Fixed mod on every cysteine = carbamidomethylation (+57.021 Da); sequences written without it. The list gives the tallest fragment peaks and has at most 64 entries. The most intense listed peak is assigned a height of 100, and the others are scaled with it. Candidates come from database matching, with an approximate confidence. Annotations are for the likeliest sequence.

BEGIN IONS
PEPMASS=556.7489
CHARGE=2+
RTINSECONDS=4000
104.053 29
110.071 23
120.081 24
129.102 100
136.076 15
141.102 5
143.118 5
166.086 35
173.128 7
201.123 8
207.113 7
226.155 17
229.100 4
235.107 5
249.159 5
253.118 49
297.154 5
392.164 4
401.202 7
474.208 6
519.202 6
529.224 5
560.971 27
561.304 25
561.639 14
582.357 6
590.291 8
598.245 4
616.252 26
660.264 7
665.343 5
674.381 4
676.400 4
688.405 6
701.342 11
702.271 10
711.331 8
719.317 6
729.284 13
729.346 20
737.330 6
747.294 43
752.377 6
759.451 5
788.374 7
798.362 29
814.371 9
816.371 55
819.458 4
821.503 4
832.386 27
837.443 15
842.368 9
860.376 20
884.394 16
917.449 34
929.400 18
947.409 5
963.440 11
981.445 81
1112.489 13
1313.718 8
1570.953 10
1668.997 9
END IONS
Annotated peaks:
ion	m/z
imm M	104.053
imm H	110.071
imm F	120.081
y1	166.086
SL-CO internal	173.128
SL internal	201.123
b2	229.100
y2-H2O	235.107
y2	253.118
PFM(+15.99) internal	392.164
b8++	474.208
FM(+15.99)HS internal	519.202
PFM(+15.99)H internal	529.224
y5	590.291
PFM(+15.99)HS internal	616.252
b5	660.264
y6-H2O	719.317
b6-H2O	729.284
y6	737.330
b6	747.294
a7	832.386
b7-H2O	842.368
b7	860.376
y7	884.394
y8-CH4SO	917.449
b8-H2O	929.400
b8	947.409
y8-H2O	963.440
y8	981.445
precursor	1112.489
Candidate sequences:
- MPFM(+15.99)HSLSF (confident)
Chemical formula: C51H73N11O13S2
Monoisotopic mass: 1111.4831 Da
Precursor error: +0.2 ppm
Cleavages seen: 8 of 8
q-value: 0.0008

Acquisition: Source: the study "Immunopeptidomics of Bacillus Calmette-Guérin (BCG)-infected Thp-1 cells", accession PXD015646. Experimental condition: organism: Homo sapiens infected with Mycobacterium bovis BCG; strain: THP-1; material: macrophage-like cells (PMA-differentiated); treatment: infection with BCG-GFP; extract: HLA class I-bound peptides (W6/32 immunoprecipitation); fraction: pooled even HPLC fractions. The workflow contained no protease digestion step. Note that the instrument was Orbitrap Fusion Lumos.